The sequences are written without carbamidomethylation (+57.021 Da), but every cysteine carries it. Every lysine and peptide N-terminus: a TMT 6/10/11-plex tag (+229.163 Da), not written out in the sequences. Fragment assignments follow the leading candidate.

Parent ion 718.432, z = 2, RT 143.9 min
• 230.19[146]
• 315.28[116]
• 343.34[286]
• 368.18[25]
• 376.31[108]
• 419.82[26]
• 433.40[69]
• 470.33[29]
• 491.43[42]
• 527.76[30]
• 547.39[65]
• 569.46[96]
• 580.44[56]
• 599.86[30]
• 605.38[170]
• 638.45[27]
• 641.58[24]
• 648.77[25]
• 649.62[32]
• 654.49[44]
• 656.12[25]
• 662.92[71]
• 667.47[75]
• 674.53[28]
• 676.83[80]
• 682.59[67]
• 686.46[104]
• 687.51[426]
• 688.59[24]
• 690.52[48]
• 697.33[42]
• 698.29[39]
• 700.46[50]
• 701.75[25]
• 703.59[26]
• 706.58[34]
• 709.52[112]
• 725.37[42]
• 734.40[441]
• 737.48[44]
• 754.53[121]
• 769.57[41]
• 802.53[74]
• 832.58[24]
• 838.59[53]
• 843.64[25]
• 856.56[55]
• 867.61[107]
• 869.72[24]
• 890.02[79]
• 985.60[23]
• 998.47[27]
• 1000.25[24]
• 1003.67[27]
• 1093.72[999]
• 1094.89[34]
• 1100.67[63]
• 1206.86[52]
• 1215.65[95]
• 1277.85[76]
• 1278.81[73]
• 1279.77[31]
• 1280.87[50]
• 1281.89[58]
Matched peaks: a(1) (315.28); b(1) (343.34); y(1) (376.31); y(2) (433.40); y(8)^2 (547.39); b(3) (569.46); y(3) (580.44); a(4) (654.49); y(4) (667.47); b(4) (682.59); parent-18^2 (709.52); y(5)-17 (737.48); y(5) (754.53); b(5) (769.57); b(6)-18 (838.59); b(6) (856.56); y(6) (867.61); b(7)-18 (985.60); b(7) (1003.67); y(8) (1093.72); y(8) 13C (1094.89)
Peptide candidates:
1) LPELSSFGK | 99%
Modified residues: only the fixed ones
Molecular formula: C61[13C]8H112N12[15N]2O18
Matched intensity: 47%
From protein: Rho GTPase-activating protein 12 (ARHGAP12, Q8IWW6)
Observed mass: 1434.849 Da

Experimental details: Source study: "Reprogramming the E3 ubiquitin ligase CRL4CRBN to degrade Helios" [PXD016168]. Sample source (organism): Homo sapiens. Conditions of this sample: run type: fraction series; strain: Jurkat; material: cells; health: T-cell acute lymphoblastic leukemia cell line; time: 4 hours; tmt channels: vehicle (DMSO) x3, ALV1 1 µM, ALV2 1 µM; fraction: 12. Enzymatic digestion was performed using trypsin. Instrument and fragmentation method: Orbitrap Fusion Lumos, CID. Fragments were measured at unit resolution, so match them within 0.5 m/z.